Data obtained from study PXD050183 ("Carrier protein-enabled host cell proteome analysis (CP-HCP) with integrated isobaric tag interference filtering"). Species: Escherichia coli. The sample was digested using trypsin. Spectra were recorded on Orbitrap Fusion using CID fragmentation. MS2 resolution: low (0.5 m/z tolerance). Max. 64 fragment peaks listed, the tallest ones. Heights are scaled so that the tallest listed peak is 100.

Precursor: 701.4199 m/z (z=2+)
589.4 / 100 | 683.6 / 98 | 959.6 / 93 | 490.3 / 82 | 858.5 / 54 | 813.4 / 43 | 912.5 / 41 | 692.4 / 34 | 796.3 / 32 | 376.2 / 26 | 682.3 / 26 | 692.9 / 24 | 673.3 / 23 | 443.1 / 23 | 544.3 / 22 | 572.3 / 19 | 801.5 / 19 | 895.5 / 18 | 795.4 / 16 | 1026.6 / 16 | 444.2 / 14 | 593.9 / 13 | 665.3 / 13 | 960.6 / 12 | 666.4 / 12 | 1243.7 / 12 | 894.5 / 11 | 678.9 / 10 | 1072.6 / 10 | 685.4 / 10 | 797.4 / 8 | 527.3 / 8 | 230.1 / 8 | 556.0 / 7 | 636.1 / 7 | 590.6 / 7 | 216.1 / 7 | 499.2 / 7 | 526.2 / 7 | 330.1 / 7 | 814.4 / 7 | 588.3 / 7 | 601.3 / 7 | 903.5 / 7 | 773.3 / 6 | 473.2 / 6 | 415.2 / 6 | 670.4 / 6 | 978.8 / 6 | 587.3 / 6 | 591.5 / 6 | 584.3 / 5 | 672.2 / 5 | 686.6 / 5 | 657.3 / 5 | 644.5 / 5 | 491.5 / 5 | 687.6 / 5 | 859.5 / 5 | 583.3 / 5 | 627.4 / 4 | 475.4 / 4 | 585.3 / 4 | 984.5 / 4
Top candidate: NTNITGVIVNK[TMT6plex] 99%
Modifications: a TMT 6/10/11-plex tag on K11; Molecular formula: C58[13C]4H109N16[15N]O19; Mass error: +4.4 ppm; Cleavages seen: 9 of 10; Protein match: Phosphate acetyltransferase (pta, P0A9M8); Location: 164-174; Species: Escherichia coli; Measured neutral mass: 1400.825 Da; Stretches of unproven order: V7-I8
Annotation: 589.4 is y(3) | 959.6 is y(7) | 490.3 is y(2) | 858.5 is y(6) | 813.4 is b(8) | 912.5 is b(9) | 692.4 is precursor-H2O++ | 376.2 is y(1) | 682.3 is b(7)-H2O | 443.1 is b(4) | 544.3 is b(5) | 572.3 is y(3)-NH3 | 801.5 is y(5) | 895.5 is b(9)-NH3 | 795.4 is b(8)-H2O | 1026.6 is b(10) | 593.9 is y(9)++ | 960.6 is y(7) iso1 | 894.5 is b(9)-H2O | 1072.6 is y(8) | 685.4 is y(4)-NH3 | 527.3 is b(5)-NH3 | 216.1 is b(2) | 526.2 is b(5)-H2O | 330.1 is b(3) | 814.4 is b(8) iso1 | 601.3 is b(6) | 473.2 is y(2)-NH3 | 415.2 is a(4) | 584.3 is b(6)-NH3 | 644.5 is y(10)++ | 491.5 is y(2) iso1 | 859.5 is y(6) iso1 | 583.3 is b(6)-H2O